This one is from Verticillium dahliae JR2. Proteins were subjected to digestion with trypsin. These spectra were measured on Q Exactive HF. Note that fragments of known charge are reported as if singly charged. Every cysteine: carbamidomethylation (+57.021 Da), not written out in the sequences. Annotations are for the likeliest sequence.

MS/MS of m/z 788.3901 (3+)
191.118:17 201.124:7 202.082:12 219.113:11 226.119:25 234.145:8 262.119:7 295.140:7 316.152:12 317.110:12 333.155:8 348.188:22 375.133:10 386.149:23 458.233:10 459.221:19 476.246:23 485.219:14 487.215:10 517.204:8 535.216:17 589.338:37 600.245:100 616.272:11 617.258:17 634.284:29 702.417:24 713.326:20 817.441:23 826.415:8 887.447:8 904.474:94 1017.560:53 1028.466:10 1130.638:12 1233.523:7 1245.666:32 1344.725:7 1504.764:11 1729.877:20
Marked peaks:
- 234.15: y2
- 348.19: y3
- 476.25: y4
- 589.34: y5
- 702.42: y6
- 817.44: y7
- 904.47: y8
- 1017.56: y9
- 1130.64: y10
- 1245.67: y11
- 1344.73: y12
- 1504.76: y13
- 1729.88: y15
- 219.11: b2
- 333.16: b3
- 535.22: b5
- 634.28: b6
- 1233.52: b11
- 458.23: y4-H2O
- 459.22: y4-NH3
- 887.45: y8-NH3
- 517.20: b5-H2O
- 616.27: b6-H2O
- 617.26: b6-NH3
- 713.33: b7-H2O
- 191.12: a2
- 201.12: internal LS
- 202.08: internal NS
- 226.12: internal PQ
- 262.12: internal FN
- 316.15: internal LSD
- 317.11: internal NSD
- 375.13: internal CVD
- 386.15: internal PQC
- 485.22: internal VPQC
- 600.25: internal PQCVD
Top hit: AFNSDVPQCVDILSDILQNSK, probability 0.99
Modifications: only the fixed ones
Elemental formula: C101H163N27O36S
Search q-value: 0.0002
Source protein: mitochondrial processing peptidase (BJF96_g809, A0A2J8CFV5)